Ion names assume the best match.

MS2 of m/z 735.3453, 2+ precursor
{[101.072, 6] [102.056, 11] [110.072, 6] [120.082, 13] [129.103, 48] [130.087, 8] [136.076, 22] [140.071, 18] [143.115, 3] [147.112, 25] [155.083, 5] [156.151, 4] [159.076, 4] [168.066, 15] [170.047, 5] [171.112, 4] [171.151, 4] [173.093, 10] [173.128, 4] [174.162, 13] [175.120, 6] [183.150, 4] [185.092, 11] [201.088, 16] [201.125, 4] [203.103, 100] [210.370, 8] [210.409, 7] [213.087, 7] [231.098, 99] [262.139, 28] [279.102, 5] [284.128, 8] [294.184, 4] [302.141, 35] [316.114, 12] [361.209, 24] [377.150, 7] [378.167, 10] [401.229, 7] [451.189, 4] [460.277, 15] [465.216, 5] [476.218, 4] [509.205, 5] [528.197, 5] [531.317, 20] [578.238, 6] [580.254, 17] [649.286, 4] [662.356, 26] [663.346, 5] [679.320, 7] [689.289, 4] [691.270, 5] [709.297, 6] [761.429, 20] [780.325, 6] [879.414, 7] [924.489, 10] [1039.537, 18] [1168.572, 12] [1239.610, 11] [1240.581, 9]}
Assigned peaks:
y1 147.112
y2 262.139
y3 361.209
y4 460.277
y5 531.317
y6 662.356
y7 761.429
y8 924.489
y10 1168.572
y11 1239.610
b2 231.098
y1-H2O 129.103
y1-NH3 130.087
b2-H2O 213.087
b3-H2O 284.128
b5-H2O 528.197
b6-H2O 691.270
a2 203.103
internal-AV 171.112
internal-EA-CO 173.093
internal-EA 201.088
internal-AED 316.114
internal-DYV 378.167
internal-YVMA 465.216
internal-DYVM 509.205
imm E 102.056
imm Y 136.076
Likeliest peptide: TEAEDYVMAVVDK (prob. 99%)
Chemical formula: C63H100N14O24S | Monoisotopic mass: 1468.6756 Da | Precursor mass error: +0.3 ppm | Bonds covered: 10 of 12 | Protein: Microtubule-associated protein 1B (Map1b, P15205) | Measured neutral mass: 1468.676 Da | Order not shown by the fragments: T1-E2, E4-D5

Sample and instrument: The analysed material came from Rattus norvegicus. Conditions of this sample: material: primary hippocampal neurons, immunoprecipitate; time: 10 days in vitro. Digestion: trypsin. Recorded on Q Exactive HF-X. The software merged each recognised isotope cluster into one peak at charge 1.